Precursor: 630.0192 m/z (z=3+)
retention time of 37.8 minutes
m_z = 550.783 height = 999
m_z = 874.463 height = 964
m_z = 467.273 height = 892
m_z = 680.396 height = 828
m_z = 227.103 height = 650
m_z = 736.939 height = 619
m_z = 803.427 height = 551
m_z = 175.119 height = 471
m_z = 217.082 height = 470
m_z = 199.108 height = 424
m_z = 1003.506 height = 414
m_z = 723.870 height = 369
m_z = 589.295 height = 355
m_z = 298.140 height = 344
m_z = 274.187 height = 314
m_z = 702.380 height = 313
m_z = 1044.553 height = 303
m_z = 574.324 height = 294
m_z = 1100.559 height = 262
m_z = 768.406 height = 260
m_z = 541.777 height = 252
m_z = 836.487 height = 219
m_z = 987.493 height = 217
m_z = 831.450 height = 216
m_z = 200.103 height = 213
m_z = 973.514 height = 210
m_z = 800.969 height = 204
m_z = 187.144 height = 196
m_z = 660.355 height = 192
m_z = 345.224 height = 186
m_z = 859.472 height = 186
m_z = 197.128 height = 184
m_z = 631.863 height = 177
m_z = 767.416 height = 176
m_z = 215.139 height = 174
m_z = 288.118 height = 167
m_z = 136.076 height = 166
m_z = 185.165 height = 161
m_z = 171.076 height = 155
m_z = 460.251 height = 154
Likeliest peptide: TDAQLVLVDTPGLHRPR 90%
Modified residues: none
Backbone bonds with an ion: 7 of 16
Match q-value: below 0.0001
Source protein: GTPase Era (era, Q0RP71)
Residues: 64-80
Taxon: Frankia alni
Residues whose order the peaks leave open: T1-D2, V6-L7, V8-D9, T10-P16
Assignments:
467.273 → y8++
680.396 → y12++
736.939 → y13++
175.119 → y1
217.082 → b2
574.324 → y10++
836.487 → y15++
800.969 → y14++
288.118 → b3
Likely co-fragmented peptide: GTPEATLEDVAR, 2+, precursor 629.82. Ions: y3 345.224, y4 460.251, y5 589.295, y6 702.380, y7 803.427, y8 874.463, y9 1003.506, y10 1100.559

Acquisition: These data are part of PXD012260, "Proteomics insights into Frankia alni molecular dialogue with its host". The sample analysed here came from Frankia alni ACN14a. Sample details: strain: ACN14a. Protease: trypsin. Instrument: Q Exactive.